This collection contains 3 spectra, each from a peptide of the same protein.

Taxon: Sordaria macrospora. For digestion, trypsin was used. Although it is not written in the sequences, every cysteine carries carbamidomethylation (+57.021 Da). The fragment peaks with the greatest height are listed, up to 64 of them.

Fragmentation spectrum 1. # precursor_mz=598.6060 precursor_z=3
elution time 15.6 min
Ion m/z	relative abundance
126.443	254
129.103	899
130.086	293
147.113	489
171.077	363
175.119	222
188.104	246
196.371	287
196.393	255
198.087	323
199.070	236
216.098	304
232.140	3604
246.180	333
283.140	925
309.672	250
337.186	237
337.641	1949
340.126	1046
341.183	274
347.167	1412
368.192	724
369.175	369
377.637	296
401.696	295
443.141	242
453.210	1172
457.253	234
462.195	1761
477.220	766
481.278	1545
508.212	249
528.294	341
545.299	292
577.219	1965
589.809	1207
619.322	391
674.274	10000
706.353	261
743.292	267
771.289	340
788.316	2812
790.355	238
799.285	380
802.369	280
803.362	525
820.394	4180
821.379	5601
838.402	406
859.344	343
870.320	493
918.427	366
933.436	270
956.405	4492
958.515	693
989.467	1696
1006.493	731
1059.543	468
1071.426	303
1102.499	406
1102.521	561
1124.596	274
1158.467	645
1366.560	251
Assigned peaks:
175.119 y1 +R
232.140 y2 +G
347.167 y3 +D
462.195 y4 +D
577.219 y5 +D
674.274 y6 +P
337.641 y6^2
788.316 y7 +N
859.344 y8 +A
956.405 y9 +P
1071.426 y10 +D
1158.467 y11 +S
216.098 b2 +QS
838.402 b8
1006.493 b10 +PA
771.289 y7-NH3
198.087 b2-H2O
199.070 b2-NH3
368.192 b4-H2O
369.175 b4-NH3
481.278 b5-H2O
619.322 b6-NH3
309.672 b6-H2O^2
706.353 b7-NH3
820.394 b8-H2O
821.379 b8-NH3
918.427 b9-NH3
989.467 b10-NH3
1102.521 b11-H2O
188.104 a2
283.140 internal PAN
340.126 internal HSD
443.141 internal PDDD
453.210 internal LHSD
Top hit: QSAVLHSDPANPDDDGR, probability 99%

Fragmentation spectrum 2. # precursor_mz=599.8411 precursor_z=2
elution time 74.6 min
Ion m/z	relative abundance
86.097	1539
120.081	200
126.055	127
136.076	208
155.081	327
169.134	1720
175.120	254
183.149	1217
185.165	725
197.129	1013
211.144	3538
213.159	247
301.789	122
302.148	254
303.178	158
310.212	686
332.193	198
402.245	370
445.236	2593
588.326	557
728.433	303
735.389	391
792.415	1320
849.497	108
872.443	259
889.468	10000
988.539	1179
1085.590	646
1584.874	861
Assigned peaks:
175.120 y1 +R
402.245 y4 +GGL
588.326 y5 +W
735.389 y6 +F
792.415 y7 +G
889.468 y8 +P
445.236 y8^2
988.539 y9 +V
1085.590 y10 +P
211.144 b2 +IP
310.212 b3 +V
872.443 y8-NH3
183.149 a2
155.081 internal PG
169.134 internal PV-CO
197.129 internal PV
302.148 internal PGF
86.097 imm(L/I)
120.081 imm(F)
Top hit: IPVPGFWGGLR, probability 99%

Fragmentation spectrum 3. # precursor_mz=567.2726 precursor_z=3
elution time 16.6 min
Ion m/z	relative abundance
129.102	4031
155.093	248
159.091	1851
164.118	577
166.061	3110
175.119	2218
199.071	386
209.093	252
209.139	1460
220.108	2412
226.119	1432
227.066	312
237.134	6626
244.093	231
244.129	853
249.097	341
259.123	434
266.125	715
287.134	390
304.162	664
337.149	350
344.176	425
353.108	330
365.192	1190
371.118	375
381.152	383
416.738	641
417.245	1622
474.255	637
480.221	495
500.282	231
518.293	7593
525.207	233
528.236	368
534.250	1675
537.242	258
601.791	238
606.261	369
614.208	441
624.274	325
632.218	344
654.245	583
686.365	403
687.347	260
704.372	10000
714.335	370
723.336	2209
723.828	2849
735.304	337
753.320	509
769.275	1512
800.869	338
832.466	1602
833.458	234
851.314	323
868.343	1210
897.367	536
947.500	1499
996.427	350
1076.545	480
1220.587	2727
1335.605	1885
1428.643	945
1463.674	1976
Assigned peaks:
175.119 y1 +R
304.162 y2 +E
417.245 y3 +L
518.293 y4 +T
704.372 y5 +W
832.466 y6 +K
416.738 y6^2
947.500 y7 +D
474.255 y7^2
1076.545 y8 +E
1220.587 y10 +GS
1335.605 y11 +D
1463.674 y12 +Q
800.869 y13^2 +H
534.250 y13^3
237.134 b2 +VH
365.192 b3 +Q
480.221 b4 +D
537.242 b5 +G
624.274 b6 +S
753.320 b7 +E
868.343 b8 +D
996.427 b9 +K
287.134 y2-NH3
500.282 y4-H2O
686.365 y5-H2O
687.347 y5-NH3
344.176 y5-NH3^2
601.791 y10-H2O^2
723.336 y12-H2O^2
723.828 y12-NH3^2
606.261 b6-H2O
735.304 b7-H2O
851.314 b8-NH3
209.139 a2
244.093 internal QD
244.129 internal DK
266.125 internal HQ
381.152 internal HQD
159.091 imm(W)
Top hit: VHQDGSEDKWTLER, probability 99%

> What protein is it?
pyridoxal 5'-phosphate synthase (SMACR_00947, A0A8S8ZPP2).

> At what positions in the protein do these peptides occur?
QSAVLHSDPANPDDDGR (210-226), IPVPGFWGGLR (246-256), VHQDGSEDKWTLER (281-294).

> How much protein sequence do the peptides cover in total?
Residues covered: 42; residues in the protein: 297; coverage: 14%.